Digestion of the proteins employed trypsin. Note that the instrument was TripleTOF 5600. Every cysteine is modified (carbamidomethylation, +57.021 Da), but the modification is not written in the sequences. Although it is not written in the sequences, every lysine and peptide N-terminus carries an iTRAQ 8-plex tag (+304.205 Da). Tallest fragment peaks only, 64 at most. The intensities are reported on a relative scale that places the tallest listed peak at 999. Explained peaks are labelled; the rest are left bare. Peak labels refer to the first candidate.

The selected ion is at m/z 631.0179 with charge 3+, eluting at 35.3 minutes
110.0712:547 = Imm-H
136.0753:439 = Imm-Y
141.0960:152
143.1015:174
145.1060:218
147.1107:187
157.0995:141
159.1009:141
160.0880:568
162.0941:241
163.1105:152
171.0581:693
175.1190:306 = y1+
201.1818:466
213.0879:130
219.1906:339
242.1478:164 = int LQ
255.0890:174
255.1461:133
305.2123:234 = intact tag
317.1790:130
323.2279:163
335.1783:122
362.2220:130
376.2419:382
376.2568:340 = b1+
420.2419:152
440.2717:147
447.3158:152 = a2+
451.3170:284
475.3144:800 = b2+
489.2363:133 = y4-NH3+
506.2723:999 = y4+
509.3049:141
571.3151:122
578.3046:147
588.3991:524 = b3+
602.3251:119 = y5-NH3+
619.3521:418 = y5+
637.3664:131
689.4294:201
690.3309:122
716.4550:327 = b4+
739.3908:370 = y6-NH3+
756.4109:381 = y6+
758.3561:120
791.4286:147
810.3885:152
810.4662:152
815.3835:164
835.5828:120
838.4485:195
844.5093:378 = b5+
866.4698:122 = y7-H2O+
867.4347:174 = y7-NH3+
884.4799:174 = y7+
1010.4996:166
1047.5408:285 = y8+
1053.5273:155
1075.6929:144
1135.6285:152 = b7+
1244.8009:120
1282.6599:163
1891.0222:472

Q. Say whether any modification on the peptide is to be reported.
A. Negative.

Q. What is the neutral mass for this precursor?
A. Take the m/z, subtract 1.00728, multiply what remains by 3, and you get 1890.032 Da.

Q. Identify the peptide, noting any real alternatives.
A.
1) AVLQQYQHLPSFR - 0.99

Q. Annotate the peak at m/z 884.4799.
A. Peak m/z 884.4799 -> y7+: the last 7 residues (QHLPSFR), charge 1+.

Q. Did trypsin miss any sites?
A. None.

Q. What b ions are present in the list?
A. b1, b2, b3, b4, b5 and b7.